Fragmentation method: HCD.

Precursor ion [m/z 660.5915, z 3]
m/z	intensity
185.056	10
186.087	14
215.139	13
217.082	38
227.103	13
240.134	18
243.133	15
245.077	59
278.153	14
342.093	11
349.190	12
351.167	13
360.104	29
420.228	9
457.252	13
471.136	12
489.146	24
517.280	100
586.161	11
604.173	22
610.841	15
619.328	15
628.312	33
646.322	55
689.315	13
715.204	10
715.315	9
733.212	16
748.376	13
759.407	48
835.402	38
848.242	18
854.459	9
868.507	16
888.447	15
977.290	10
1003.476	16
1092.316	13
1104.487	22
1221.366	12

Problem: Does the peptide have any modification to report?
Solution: The answer is no.

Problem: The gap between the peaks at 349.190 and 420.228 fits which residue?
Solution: The gap equals 71.038 and corresponds to alanine (A), which has a residue mass of 71.037.

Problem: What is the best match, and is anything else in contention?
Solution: DEDEDEDEDEIEPAAMK, near certain, 99%

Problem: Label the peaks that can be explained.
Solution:
ion	m/z
y2 +MK	278.153
y3 +A	349.190
y4 +A	420.228
y5 +P	517.280
y6 +E	646.322
y7 +I	759.407
y8 +E	888.447
y9 +D	1003.476
b2 +DE	245.077
b3 +D	360.104
b4 +E	489.146
b5 +D	604.173
b6 +E	733.212
b7 +D	848.242
b8 +E	977.290
b9 +D	1092.316
y6-H2O	628.312
b3-H2O	342.093
b4-H2O	471.136
b5-H2O	586.161
b6-H2O	715.204
a2	217.082
int(EI-CO)	215.139
int(EP)	227.103
int(PAA)	240.134
int(EI)	243.133